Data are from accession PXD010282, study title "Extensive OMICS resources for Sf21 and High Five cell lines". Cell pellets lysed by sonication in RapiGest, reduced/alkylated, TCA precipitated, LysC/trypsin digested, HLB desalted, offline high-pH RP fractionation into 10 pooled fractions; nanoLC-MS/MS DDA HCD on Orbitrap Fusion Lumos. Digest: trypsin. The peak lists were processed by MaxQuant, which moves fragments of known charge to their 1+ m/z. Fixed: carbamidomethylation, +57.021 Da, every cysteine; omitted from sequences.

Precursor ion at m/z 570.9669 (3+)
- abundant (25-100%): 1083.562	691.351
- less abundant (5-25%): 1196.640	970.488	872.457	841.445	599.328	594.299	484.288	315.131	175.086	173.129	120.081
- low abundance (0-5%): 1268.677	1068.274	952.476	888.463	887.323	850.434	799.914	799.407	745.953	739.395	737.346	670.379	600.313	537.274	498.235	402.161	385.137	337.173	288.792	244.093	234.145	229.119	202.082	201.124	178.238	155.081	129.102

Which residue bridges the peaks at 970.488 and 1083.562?
The gap is 113.074, which matches leucine or isoleucine (L/I), residue mass 113.084.

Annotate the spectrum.
129.102	y1-H2O
173.129	a2
201.124	b2
234.145	y2
315.131	internal-NEA
402.161	internal-SNEA
484.288	y4
739.395	b13 2+
799.407	y14 2+
799.914	y14 2+ isotope
841.445	y7
952.476	y8-H2O
970.488	y8
1083.562	y9
1196.640	y10

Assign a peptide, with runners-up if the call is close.
LSNEALLEELN[Deamidated]HISK (0.95)

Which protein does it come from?
Centrosomin isoform X1 (LOC113501081, A0A7E5WBV2, Trichoplusia ni), residues 436 to 450.

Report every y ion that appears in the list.
y2, y4, y7, y8, y9, y10 and y14.